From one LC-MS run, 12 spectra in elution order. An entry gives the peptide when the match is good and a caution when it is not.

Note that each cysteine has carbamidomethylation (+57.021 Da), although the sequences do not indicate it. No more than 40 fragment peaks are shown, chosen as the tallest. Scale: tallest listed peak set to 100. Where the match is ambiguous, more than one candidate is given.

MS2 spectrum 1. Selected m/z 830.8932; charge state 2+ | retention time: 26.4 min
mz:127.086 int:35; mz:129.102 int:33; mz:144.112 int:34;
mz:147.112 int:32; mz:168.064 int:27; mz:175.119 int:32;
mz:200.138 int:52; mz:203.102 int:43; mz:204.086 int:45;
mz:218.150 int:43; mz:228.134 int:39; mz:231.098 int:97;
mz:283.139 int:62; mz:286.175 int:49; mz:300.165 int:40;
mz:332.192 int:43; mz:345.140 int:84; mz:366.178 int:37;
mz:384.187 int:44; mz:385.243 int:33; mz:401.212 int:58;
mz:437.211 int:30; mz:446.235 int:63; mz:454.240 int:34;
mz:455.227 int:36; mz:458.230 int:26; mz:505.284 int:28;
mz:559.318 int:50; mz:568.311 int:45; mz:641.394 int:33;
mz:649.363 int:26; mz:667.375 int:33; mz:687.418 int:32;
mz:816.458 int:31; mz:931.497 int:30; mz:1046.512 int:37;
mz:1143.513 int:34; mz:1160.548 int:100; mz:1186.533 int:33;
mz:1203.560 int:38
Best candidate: not identified

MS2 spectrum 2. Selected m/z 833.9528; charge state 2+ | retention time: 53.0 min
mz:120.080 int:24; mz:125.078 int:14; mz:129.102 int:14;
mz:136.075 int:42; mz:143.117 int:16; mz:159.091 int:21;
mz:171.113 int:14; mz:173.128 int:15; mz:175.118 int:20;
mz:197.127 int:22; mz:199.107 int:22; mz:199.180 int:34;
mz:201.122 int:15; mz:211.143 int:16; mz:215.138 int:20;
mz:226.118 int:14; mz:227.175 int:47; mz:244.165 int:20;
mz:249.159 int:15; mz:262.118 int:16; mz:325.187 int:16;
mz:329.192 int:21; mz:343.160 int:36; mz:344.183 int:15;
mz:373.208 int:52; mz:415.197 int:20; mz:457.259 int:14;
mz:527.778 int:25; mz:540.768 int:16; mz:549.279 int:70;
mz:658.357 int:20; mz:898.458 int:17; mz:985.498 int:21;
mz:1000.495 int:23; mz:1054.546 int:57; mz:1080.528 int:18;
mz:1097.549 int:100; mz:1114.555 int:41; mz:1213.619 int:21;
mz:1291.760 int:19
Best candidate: ILLTEPPMNPTK(+43.01)NR 0.40
Fragment ions:
m/z 175.118: y1
m/z 199.180: a2
m/z 227.175: b2
m/z 344.183: LTE internal
m/z 540.768: y9-17(2+)
m/z 549.279: y9(2+)
m/z 658.357: y5
m/z 1000.495: y8
m/z 1080.528: y9-17
m/z 1097.549: y9

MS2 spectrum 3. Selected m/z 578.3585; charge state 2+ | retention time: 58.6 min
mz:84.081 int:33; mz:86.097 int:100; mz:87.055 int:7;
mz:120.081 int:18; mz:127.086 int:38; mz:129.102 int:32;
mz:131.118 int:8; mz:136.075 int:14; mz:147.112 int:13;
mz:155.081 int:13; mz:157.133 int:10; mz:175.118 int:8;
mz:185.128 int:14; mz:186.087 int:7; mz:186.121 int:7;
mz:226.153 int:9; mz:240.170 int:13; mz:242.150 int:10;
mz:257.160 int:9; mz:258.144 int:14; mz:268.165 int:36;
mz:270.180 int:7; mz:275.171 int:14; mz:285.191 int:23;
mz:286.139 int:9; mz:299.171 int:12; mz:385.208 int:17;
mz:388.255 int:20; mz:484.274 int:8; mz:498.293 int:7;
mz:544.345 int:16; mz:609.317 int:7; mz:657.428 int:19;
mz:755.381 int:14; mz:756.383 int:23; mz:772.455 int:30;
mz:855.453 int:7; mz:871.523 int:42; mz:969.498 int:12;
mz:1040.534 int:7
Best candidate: LK(+43.01)VDLGVLQK 0.90
Cleavages seen: 7 of 9
Fragment ions:
m/z 84.081: K-17 immonium
m/z 86.097: L/I immonium
m/z 129.102: y1-18
m/z 147.112: y1
m/z 242.150: LQ internal
m/z 257.160: y2-18
m/z 258.144: y2-17
m/z 268.165: b2-17
m/z 270.180: LGV internal
m/z 275.171: y2
m/z 285.191: b2
m/z 286.139: DLG internal
m/z 385.208: VDLG internal
m/z 388.255: y3
m/z 544.345: y5
m/z 657.428: y6
m/z 772.455: y7
m/z 871.523: y8

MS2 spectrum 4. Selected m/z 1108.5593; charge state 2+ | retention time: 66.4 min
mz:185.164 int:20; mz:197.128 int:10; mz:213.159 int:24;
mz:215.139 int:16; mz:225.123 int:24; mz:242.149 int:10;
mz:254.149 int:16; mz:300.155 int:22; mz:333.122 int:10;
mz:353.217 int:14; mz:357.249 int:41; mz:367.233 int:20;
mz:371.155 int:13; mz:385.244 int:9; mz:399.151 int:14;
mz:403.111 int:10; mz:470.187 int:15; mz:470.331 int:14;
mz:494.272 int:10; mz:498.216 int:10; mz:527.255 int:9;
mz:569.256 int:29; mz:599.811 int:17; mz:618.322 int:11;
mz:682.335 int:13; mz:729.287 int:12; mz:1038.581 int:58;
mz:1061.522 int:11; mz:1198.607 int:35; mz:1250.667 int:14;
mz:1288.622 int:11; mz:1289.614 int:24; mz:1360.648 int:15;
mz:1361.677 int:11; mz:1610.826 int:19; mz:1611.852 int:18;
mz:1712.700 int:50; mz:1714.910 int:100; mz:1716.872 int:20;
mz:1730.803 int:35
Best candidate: DETRLQLEAVNITDLSENR 0.55
Fragment ions:
m/z 618.322: y5
m/z 1061.522: y9
m/z 1360.648: y12
m/z 1714.910: y15

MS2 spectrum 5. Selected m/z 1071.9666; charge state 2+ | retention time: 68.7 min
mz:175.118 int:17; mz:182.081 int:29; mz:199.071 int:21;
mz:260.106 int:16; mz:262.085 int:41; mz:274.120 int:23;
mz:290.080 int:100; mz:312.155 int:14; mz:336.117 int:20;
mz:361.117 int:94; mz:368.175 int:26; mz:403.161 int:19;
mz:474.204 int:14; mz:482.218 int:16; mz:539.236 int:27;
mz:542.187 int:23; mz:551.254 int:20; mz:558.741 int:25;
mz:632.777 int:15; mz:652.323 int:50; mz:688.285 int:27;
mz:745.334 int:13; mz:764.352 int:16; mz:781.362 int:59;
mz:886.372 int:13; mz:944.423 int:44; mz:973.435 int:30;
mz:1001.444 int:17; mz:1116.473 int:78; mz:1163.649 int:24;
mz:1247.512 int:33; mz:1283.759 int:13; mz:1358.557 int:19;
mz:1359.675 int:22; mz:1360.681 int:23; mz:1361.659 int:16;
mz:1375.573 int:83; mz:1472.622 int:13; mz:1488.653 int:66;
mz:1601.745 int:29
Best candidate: MVHNGIEYGDMQLICEAY 0.99
Cleavages seen: 13 of 17
Fragment ions:
m/z 182.081: y1
m/z 260.106: MQ internal
m/z 262.085: CE-28 internal
m/z 274.120: IC internal
m/z 290.080: CE internal
m/z 336.117: YGD internal
m/z 361.117: CEA internal
m/z 368.175: b3
m/z 403.161: ICE internal
m/z 482.218: b4
m/z 539.236: b5
m/z 542.187: y4
m/z 558.741: b10(2+)
m/z 652.323: b6
m/z 688.285: b12(2+)
m/z 781.362: b7
m/z 944.423: b8
m/z 1001.444: b9
m/z 1116.473: b10
m/z 1247.512: b11
m/z 1358.557: b12-17
m/z 1375.573: b12
m/z 1488.653: b13
m/z 1601.745: b14

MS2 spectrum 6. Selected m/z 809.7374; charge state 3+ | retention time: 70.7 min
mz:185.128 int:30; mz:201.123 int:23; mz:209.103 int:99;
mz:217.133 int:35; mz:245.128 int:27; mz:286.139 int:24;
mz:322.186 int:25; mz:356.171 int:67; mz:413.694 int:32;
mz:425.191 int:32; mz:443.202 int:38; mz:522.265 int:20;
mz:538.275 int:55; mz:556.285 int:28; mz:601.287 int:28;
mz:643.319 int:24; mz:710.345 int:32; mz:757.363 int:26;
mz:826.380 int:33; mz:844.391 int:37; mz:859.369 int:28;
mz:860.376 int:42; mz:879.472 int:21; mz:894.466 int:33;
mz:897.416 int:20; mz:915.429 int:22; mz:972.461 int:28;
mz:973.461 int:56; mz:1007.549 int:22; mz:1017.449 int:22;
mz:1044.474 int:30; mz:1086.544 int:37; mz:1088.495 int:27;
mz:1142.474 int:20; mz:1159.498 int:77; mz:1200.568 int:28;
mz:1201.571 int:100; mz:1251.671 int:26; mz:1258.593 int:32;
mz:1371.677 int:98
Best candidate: MPEMN(+0.98)IKAPKISMPDVDLHMK selected as M+1 0.35 or MPEMNIKAPKISMPDVDLHMK selected as M+2 0.05
Fragment ions under the best match:
m/z 643.319: y5

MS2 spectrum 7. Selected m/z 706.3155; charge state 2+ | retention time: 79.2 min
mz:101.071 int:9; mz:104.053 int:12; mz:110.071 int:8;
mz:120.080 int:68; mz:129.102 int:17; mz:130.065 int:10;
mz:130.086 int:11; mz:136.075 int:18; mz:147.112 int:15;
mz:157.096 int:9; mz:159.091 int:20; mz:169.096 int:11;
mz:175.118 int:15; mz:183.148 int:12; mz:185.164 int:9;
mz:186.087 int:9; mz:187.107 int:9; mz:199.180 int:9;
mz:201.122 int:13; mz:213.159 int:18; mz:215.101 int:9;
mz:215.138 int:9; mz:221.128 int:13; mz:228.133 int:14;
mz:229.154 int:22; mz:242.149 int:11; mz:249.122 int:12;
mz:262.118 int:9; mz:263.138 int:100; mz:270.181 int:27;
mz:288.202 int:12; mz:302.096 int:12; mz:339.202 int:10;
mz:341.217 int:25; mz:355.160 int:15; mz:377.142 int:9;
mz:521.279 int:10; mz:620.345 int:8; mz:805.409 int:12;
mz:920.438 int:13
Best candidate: EGDVQLNFDMPF 0.30
Fragment ions:
m/z 101.071: Q immonium
m/z 104.053: M immonium
m/z 120.080: F immonium
m/z 263.138: y2
m/z 302.096: b3
m/z 341.217: VQL internal
m/z 377.142: NFD internal

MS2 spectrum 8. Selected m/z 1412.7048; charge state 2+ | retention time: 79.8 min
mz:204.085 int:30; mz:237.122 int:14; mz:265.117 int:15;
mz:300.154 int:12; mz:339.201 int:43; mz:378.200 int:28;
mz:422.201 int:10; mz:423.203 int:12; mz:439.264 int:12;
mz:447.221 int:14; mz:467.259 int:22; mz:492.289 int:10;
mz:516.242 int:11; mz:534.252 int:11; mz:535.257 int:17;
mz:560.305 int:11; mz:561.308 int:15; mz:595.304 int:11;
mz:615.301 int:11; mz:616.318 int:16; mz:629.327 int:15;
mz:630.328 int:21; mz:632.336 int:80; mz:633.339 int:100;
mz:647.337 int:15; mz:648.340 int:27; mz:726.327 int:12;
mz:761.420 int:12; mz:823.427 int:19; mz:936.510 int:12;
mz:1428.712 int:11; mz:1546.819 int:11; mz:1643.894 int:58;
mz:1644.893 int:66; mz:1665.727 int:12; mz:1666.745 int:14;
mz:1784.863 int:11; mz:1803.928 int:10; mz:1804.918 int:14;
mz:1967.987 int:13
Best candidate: no reliable match

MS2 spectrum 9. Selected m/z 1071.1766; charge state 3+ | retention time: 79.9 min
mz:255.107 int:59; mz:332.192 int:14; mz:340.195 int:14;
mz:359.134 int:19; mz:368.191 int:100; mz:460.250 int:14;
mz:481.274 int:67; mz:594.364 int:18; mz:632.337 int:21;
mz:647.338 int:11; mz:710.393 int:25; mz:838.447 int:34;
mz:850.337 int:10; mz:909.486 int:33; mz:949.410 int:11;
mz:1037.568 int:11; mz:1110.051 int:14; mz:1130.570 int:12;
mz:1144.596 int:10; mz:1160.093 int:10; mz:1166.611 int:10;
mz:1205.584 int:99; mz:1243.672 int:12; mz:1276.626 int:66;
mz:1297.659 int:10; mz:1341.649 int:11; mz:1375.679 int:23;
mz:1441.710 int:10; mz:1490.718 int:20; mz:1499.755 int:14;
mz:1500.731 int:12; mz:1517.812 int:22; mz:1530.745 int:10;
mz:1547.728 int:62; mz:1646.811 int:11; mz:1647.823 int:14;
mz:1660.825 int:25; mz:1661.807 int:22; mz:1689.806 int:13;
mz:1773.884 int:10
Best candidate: WGDAGAEYVVESTGVFT(+27.99)TM(+15.99)EKAGAHLQGGAK 0.10 or WGDAGAEYVVESTGVFTT(+27.99)M(+15.99)EKAGAHLQGGAK 0.10 or WGDAGAEYVVEST(+27.99)GVFTTM(+15.99)EKAGAHLQGGAK 0.10 or WGDAGAEYVVES(+27.99)TGVFTTM(+15.99)EKAGAHLQGGAK 0.05
Fragment ions under the best match:
m/z 332.192: y4
m/z 359.134: b3
m/z 460.250: y5
m/z 710.393: y7
m/z 838.447: y9
m/z 850.337: b8
m/z 909.486: y10
m/z 949.410: b9
m/z 1037.568: y11
m/z 1166.611: y12

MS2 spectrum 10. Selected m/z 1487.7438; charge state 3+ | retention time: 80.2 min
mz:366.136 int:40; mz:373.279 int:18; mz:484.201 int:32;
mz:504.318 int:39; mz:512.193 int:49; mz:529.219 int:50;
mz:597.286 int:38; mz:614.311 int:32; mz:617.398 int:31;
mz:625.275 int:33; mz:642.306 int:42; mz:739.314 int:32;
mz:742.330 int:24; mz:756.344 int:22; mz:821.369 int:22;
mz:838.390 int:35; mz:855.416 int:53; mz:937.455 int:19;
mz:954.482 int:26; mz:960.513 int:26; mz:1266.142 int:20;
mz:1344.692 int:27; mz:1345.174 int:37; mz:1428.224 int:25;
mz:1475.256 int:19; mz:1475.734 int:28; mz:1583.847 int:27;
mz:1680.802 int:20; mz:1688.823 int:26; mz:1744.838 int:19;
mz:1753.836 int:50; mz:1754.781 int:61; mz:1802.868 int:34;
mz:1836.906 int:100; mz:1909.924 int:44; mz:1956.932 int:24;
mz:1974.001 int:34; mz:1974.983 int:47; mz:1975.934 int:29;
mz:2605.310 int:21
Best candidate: LGEDNINVVEGNEQFISASK(+27.99)SIVH(+15.99)PSYNSNTLNNDIMLIK 0.40
Fragment ions:
m/z 373.279: y3
m/z 504.318: y4
m/z 512.193: b5-17
m/z 529.219: b5
m/z 614.311: a6
m/z 617.398: y5
m/z 625.275: b6-17
m/z 642.306: b6
m/z 739.314: b7-17
m/z 756.344: b7
m/z 838.390: b8-17
m/z 855.416: b8
m/z 937.455: b9-17
m/z 954.482: b9
m/z 960.513: y8
m/z 1475.734: y26(2+)
m/z 1753.836: b16-18
m/z 1836.906: y16

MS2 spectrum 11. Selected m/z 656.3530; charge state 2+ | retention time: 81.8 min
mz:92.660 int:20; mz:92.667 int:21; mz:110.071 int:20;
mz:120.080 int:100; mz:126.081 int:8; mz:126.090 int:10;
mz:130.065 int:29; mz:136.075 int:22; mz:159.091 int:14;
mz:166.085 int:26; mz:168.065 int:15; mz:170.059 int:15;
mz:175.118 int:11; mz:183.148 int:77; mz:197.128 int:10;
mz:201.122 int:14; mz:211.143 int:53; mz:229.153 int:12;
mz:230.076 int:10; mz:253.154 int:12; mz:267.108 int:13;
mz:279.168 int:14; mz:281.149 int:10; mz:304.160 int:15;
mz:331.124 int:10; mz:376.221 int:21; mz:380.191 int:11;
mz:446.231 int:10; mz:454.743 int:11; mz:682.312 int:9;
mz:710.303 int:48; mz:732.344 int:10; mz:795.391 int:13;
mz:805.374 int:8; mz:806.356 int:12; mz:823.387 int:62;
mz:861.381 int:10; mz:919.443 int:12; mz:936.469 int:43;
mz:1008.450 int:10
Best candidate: DNTIEHLLPLF 0.98
Cleavages seen: 7 of 10
Fragment ions:
m/z 110.071: H immonium
m/z 120.080: F immonium
m/z 166.085: y1
m/z 183.148: LP-28 internal
m/z 211.143: LP internal
m/z 230.076: b2
m/z 267.108: EH internal
m/z 279.168: y2
m/z 331.124: b3
m/z 376.221: y3
m/z 380.191: IEH internal
m/z 682.312: a6
m/z 710.303: b6
m/z 795.391: a7
m/z 805.374: b7-18
m/z 806.356: b7-17
m/z 823.387: b7
m/z 919.443: b8-17
m/z 936.469: b8

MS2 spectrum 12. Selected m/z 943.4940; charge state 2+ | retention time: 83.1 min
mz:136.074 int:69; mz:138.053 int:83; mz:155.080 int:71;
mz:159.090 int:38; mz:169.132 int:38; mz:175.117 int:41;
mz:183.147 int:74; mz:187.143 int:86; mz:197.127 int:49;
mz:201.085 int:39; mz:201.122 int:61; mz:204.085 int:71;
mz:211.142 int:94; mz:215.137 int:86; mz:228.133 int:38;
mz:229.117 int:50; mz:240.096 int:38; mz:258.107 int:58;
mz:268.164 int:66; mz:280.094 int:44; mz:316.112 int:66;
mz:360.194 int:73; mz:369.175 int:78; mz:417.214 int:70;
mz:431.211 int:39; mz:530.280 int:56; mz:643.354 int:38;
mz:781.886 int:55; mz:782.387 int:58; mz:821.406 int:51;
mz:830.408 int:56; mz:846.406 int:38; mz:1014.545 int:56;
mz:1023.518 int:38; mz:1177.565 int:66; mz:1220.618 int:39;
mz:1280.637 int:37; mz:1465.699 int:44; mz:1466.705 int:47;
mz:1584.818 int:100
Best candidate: TITDVINIGIGGSDLGPLM 0.85
Cleavages seen: 7 of 18
Fragment ions:
m/z 187.143: a2
m/z 197.127: b2-18
m/z 215.137: b2
m/z 228.133: GIG internal
m/z 268.164: LGP internal
m/z 360.194: y3
m/z 417.214: y4
m/z 431.211: b4
m/z 530.280: b5
m/z 643.354: b6
m/z 846.406: y9

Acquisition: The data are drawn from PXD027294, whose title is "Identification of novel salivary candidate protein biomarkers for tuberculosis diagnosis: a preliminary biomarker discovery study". Sample origin: Homo sapiens. Recorded for this sample: material: saliva. Enzyme: trypsin. Instrument: Q Exactive, HCD.